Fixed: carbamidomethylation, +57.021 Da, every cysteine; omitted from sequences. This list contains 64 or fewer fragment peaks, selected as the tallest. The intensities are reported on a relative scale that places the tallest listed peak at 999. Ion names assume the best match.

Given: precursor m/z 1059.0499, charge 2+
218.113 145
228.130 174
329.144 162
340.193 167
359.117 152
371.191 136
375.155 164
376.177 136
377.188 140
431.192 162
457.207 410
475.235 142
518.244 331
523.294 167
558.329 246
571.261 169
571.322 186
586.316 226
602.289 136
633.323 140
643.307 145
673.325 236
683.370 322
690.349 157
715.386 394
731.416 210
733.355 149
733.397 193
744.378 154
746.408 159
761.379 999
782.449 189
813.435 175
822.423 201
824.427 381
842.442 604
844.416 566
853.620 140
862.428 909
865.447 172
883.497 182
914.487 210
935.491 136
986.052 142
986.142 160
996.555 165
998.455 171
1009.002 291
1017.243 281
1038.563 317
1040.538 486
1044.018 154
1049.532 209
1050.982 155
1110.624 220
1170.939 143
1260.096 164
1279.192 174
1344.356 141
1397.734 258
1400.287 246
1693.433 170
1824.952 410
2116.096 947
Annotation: y7 at 761.379 | b7 at 842.442 | b7-H2O at 824.427 | b5 at 586.316 | y7-NH3 at 744.378
Proposed peptides:
#1 TIEELQQKILCGKSENAR 60%

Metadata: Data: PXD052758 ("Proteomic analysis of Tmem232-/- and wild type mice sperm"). The sample derives from Mus musculus. The sample: material: sperm from caudal epididymis; time: 8 weeks old; multiplexed genotypes: Tmem232 knockout and wild type. Proteins were cut into peptides with trypsin. The spectra were recorded on timsTOF Pro. Fragment m/z values are singly charged equivalents where a charge could be assigned, and as recorded otherwise.